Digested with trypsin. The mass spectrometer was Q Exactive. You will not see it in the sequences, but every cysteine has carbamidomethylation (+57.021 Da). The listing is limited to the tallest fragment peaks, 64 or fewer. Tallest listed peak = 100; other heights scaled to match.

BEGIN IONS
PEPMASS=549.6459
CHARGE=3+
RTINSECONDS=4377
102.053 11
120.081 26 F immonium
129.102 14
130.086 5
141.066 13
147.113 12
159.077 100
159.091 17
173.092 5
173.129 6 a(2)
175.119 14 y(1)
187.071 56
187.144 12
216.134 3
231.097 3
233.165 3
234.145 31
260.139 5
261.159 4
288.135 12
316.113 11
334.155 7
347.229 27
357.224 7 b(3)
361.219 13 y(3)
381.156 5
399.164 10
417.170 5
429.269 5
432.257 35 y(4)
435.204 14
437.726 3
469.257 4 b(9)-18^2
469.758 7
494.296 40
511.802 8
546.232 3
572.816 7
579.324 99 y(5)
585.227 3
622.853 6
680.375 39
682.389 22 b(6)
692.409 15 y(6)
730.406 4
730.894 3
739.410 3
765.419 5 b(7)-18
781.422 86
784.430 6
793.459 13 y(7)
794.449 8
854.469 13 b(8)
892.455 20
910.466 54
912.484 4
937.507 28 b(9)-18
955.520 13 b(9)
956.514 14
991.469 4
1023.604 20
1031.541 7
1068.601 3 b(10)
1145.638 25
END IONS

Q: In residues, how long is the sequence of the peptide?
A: 15 amino acid residues.

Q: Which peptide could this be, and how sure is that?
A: SIRPLDTATIFASVR (near certain, 99%)

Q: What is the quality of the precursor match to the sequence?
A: The calculated m/z comes out at 549.6457, for an error of +0.4 ppm.

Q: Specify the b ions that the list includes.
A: b3, b6, b8, b9 and b10.